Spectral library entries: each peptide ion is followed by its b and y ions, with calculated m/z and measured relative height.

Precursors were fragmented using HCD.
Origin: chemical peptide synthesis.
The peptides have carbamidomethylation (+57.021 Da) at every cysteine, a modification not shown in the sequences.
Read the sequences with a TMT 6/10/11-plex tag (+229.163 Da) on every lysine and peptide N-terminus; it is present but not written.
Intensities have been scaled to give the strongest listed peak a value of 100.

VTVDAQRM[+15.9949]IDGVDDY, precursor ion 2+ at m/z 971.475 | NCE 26
329.239=21 b1+
412.135=2 y3+
430.286=5 b2+
500.293=3 b7++
529.355=5 b3+
568.225=2 y5+
573.811=2 b8++
630.353=5 b9++
644.382=40 b4+
683.252=2 y6+
687.866=100 b10++
715.419=3 b5+
716.377=2 b11++
765.911=14 b12++
823.424=51 b13++
843.477=3 b6+
880.938=50 b14++
999.578=2 b7+
1259.698=2 b9+
1298.568=7 y11+

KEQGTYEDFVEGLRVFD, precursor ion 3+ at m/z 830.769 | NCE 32
281.113=10 y2+
294.218=5 b1++
358.739=20 b2++
422.768=12 b3++
451.279=10 b4++
501.803=28 b5++
536.283=4 y4+
583.335=16 b6++
587.428=3 b1+
647.856=24 b7++
649.367=4 y5+
705.369=100 b8++
706.388=54 y6+
716.471=3 b2+
778.904=31 b9++
828.438=17 b10++
835.431=20 y7+
844.529=1 b3+
892.959=15 b11++
901.551=2 b4+
921.470=8 b12++
934.499=11 y8+
978.012=2 b13++
1002.598=3 b5+
1081.568=24 y9+
1196.595=10 y10+
1325.637=5 y11+
1409.731=1 b8+
1488.701=2 y12+
1589.748=1 y13+
1646.770=1 y14+

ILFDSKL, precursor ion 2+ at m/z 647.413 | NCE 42
343.254=100 b1+
456.338=50 b2+
489.360=16 y2+
576.392=73 y3+
581.865=3 b6++
603.407=16 b3+
691.419=19 y4+
718.434=49 b4+
805.466=13 b5+
838.487=28 y5+
951.571=29 y6+

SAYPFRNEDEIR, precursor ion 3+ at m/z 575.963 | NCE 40
175.119=79 y1+
288.203=96 y2+
317.202=16 b1+
388.239=66 b2+
417.246=38 y3+
466.233=2 y7++
476.266=8 b6++
532.273=13 y4+
533.288=7 b7++
551.303=100 b3+
588.294=6 y9++
597.809=10 b8++
648.355=2 b4+
655.322=94 b9++
661.315=11 y5+
669.826=3 y10++
705.344=5 y11++
719.844=29 b10++
775.358=23 y6+
795.424=8 b5+
1309.637=1 b9+

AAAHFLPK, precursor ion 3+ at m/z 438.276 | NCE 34
237.168=11 y2++
290.674=94 b4++
301.207=1 b1+
364.208=17 b5++
372.244=9 b2+
376.276=21 y1+
420.750=1 b6++
443.282=69 b3+
473.328=100 y2+
580.340=37 b4+
586.413=10 y3+
727.409=3 b5+
733.481=3 y4+